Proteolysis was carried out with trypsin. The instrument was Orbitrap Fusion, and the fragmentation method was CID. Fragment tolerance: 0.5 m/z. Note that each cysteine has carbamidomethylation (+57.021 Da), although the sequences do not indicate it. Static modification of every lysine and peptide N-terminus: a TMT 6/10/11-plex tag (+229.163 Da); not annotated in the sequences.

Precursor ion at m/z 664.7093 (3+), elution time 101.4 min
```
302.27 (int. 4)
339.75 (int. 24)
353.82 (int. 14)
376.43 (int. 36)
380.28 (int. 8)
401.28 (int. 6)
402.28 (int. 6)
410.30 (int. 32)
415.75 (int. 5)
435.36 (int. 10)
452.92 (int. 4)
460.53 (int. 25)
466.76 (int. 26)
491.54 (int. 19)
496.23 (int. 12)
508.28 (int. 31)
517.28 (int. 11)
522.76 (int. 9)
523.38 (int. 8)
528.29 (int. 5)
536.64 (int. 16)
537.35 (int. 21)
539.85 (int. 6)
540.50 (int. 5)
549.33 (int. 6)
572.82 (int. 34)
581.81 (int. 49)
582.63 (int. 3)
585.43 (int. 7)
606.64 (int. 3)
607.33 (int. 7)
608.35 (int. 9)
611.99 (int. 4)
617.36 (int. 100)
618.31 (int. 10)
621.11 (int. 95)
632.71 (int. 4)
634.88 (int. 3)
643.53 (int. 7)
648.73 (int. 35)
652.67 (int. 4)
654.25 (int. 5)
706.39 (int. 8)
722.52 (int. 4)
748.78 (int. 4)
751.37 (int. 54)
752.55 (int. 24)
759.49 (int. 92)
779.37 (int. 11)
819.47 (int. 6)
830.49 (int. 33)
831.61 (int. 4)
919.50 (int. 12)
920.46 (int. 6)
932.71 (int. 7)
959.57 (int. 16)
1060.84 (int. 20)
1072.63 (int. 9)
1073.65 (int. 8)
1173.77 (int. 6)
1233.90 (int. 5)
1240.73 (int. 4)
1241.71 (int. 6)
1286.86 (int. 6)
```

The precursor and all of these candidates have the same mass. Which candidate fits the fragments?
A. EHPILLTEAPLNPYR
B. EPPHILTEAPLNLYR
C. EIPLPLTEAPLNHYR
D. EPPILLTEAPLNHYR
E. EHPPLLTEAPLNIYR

EHPILLTEAPLNPYR, labeled A. Matching b and y ions: 25 for A, 2 for B, 3 for C, 3 for D and 4 for E.

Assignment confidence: 0.99
Annotated peaks: 353.82 (b4++), 380.28 (y6++), 410.30 (b5++), 415.75 (y7++), 435.36 (y3), 466.76 (b6++), 496.23 (b2), 508.28 (b7-H2O++), 517.28 (b7++), 549.33 (y4), 572.82 (b8-H2O++), 581.81 (b8++), 608.35 (b9-H2O++), 617.36 (b9++), 634.88 (y11-H2O++), 706.39 (b4), 722.52 (b11++), 759.49 (y6), 779.37 (b12++), 819.47 (b5), 830.49 (y7), 831.61 (y7 iso1), 932.71 (b6), 959.57 (y8), 1173.77 (y10), 1233.90 (b9), 1286.86 (y11)